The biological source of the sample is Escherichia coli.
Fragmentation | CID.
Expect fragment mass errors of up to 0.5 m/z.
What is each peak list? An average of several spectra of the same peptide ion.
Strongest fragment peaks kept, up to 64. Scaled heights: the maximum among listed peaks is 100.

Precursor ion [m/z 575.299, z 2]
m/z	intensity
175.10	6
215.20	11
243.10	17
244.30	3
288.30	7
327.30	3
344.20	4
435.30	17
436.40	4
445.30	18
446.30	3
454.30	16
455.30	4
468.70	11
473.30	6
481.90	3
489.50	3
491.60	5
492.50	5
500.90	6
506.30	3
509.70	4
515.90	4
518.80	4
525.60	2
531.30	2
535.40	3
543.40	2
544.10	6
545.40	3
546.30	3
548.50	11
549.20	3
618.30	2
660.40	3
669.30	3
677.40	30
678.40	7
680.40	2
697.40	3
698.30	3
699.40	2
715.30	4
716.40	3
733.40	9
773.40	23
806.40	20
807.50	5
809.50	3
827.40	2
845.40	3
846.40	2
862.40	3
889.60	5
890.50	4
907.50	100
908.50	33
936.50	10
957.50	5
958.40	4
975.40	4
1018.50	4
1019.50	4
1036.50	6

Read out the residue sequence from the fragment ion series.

The neutral mass is 1148.583 Da for the 2+ precursor at m/z 575.299.

The y series goes from the C-terminus, and its starting value is water plus a proton (19.018):
y1 175.10: +156.08 = R
y2 288.30: +113.20 = L/I
y3 435.30: +147.00 = F
y5 677.40: +242.10 = a gap that could be E + L/I, or K/Q + N
y6 806.40: +129.00 = E
y7 907.50: +101.10 = T
y8 1036.50: +129.00 = E
Delta (MH+ - last y): 113.09 = L/I

b series | from N-terminus | start H+ (1.007):
b2 243.10: +242.09 = a gap that could be E + L/I, or K/Q + N
b3 344.20: +101.10 = T
b4 473.30: +129.10 = E
b6 715.30: +242.00 = a gap that could be E + L/I, or K/Q + N
b7 862.40: +147.10 = F
From the final b ion to the whole peptide (MH+ minus water): 269.18 = a gap that could be L/I + R

Together the steps give LETE<242.00>FLR, with each open stretch written as its mass. Any L could be I.

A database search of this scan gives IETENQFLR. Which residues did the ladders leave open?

242.00 = NQ (calculated 242.102)
The peptide's calculated mass is 1148.583 Da.

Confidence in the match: 0.99
Annotated peaks:
y7: 907.50
y7 isotope: 908.50
y5: 677.40
y6: 806.40
a4 or y7-H2O^2: 445.30
y3: 435.30
b2: 243.10
y7^2: 454.30
a2: 215.20
y5 isotope: 678.40
y2: 288.30
y1: 175.10
y8: 1036.50
b4: 473.30
y6 isotope: 807.50
b8-H2O: 957.50
y8-H2O: 1018.50
y3 isotope: 436.40
b6: 715.30
y8^2: 518.80
b3: 344.20
b6-NH3: 698.30
b7-NH3: 845.40
b6-H2O: 697.40
b7: 862.40
y5-NH3: 660.40